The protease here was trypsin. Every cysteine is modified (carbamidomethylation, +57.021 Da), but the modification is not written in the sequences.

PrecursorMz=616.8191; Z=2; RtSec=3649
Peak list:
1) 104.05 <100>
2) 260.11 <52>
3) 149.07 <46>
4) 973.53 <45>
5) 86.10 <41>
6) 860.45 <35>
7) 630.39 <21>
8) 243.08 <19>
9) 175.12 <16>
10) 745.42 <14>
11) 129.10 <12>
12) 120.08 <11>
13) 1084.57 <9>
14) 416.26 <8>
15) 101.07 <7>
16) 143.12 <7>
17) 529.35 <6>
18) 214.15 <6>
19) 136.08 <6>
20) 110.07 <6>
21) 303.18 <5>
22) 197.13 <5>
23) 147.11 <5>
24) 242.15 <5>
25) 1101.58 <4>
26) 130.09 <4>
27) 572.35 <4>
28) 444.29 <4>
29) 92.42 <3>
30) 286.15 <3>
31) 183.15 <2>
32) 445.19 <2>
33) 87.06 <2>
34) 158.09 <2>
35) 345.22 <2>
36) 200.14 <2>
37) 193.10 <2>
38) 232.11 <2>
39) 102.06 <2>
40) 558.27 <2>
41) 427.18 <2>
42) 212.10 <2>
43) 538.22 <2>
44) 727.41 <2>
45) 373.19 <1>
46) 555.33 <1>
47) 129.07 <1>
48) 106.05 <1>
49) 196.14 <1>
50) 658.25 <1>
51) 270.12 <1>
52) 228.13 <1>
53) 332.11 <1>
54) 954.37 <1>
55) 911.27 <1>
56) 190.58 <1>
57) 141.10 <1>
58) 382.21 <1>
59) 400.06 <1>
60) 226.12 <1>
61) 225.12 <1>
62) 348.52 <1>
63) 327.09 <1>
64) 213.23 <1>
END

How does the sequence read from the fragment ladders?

For the precursor at m/z 616.8191 in charge state 2+, the neutral mass is 1231.624 Da.

Starting from water plus a proton (19.018), the y series reads from the C-terminus:
y1 175.12: +156.10 = R
y2 303.18: +128.06 = Q
y3 416.26: +113.08 = L/I
y4 529.35: +113.09 = L/I
y5 630.39: +101.04 = T
y6 745.42: +115.03 = D
y7 860.45: +115.03 = D
y8 973.53: +113.08 = L/I
Intact peptide (MH+) less the final y ion: 259.10 = a gap, perhaps C(+57.02) + V, or M + Q

We read the b series from the N-terminus, starting from a proton (1.007):
b2 260.11: +259.10 = a gap, perhaps C(+57.02) + V, or M + Q
b3 373.19: +113.08 = L/I

What the steps support is [gap 259.10]LDDTLLQR; they leave the rest open. L is written for L/I.

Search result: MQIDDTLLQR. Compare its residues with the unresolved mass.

259.10 Da is MQ, whose residues add up to 259.099.
Total: 1231.623 Da calculated, 1231.624 Da from the precursor.

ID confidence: 99%
What each peak is: [(86.10, "imm. L/I"), (101.07, "imm. Q"), (104.05, "imm. M"), (158.09, "y1-NH3"), (175.12, "y1"), (214.15, "int. QI-CO"), (232.11, "a2"), (242.15, "int. QI"), (243.08, "b2-NH3"), (260.11, "b2"), (286.15, "y2-NH3"), (303.18, "y2"), (332.11, "int. DDT"), (373.19, "b3"), (416.26, "y3"), (445.19, "int. IDDT"), (529.35, "y4"), (630.39, "y5"), (727.41, "y6-H2O"), (745.42, "y6"), (860.45, "y7"), (973.53, "y8"), (1084.57, "y9-NH3")]